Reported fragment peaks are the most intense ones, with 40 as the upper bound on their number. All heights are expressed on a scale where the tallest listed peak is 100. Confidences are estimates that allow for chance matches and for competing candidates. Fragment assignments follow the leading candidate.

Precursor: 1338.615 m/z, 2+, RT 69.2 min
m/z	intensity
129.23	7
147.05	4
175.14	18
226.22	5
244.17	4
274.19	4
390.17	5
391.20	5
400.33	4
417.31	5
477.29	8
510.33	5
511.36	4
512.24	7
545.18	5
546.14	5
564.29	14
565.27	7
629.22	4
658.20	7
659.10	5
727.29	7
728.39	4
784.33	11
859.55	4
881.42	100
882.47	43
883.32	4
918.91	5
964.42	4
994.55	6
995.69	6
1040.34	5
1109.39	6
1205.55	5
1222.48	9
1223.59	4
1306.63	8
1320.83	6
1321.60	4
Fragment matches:
- y4, 477.29
- y5, 564.29
- y6, 727.29
- y7, 784.33
- y8, 881.42
- y9, 994.55
- y12, 1222.48
- y12-NH3, 1205.55
- b11-NH3, 1306.63
- a1, 147.05
- y1 or b1, 175.14
- y8 isotope, 882.47
- y12 isotope, 1223.59
Peptide candidates:
1. (carb)-MKDQLSNSQTFMGGNIPGYSSTNR (confidence 35%)
2. another sequence or form (confidence 65%)
Neutral mass: 2675.215 Da

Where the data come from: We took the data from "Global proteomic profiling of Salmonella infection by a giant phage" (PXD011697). Material from Salmonella phage SPN3US was analysed. Recorded for this sample: material: cells; medium: M9CA medium with glucose. Enzyme used for proteolysis: trypsin. Acquired on Orbitrap Fusion Lumos. Expect fragment mass errors of up to 0.5 m/z.